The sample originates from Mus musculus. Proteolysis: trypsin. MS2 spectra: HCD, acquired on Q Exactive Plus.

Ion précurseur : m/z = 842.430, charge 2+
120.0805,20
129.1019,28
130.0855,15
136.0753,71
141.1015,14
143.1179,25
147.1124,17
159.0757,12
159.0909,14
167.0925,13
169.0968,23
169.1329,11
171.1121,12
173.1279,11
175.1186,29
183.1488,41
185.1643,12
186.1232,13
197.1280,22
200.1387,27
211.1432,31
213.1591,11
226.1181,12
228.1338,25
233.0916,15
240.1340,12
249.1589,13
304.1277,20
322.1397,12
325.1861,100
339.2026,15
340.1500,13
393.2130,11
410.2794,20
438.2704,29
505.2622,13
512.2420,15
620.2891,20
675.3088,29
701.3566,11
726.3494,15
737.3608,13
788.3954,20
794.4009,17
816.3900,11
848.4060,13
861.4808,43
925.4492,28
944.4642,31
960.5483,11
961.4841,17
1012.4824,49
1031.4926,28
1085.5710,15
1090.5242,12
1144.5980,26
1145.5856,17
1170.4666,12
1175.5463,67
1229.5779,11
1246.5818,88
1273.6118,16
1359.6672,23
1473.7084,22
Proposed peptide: PLNIAYSHIYSSYR
How sure: 0.99
PTMs: none
Calculated monoisotopic mass: 1682.8417 Da
Matched intensity: 51%
Bond coverage: 10 of 13
Organism: Mus musculus
Neutral mass: 1682.845 Da
Stretches of unproven order: P1-L2, S11-Y13
Fragment annotation: 325.1861 is b3, 1246.5818 is y10, 136.0753 is Y immonium, 1175.5463 is y9, 1012.4824 is y8, 183.1488 is a2, 211.1432 is b2, 175.1186 is y1, 675.3088 is y5, 438.2704 is b4, 925.4492 is y7, 200.1387 is internal-LN-CO, 228.1338 is internal-LN, 1359.6672 is y11, 1473.7084 is y12, 788.3954 is y6, 304.1277 is internal-AYS-H2O, 512.2420 is y4, 737.3608 is y12(2+), 322.1397 is internal-AYS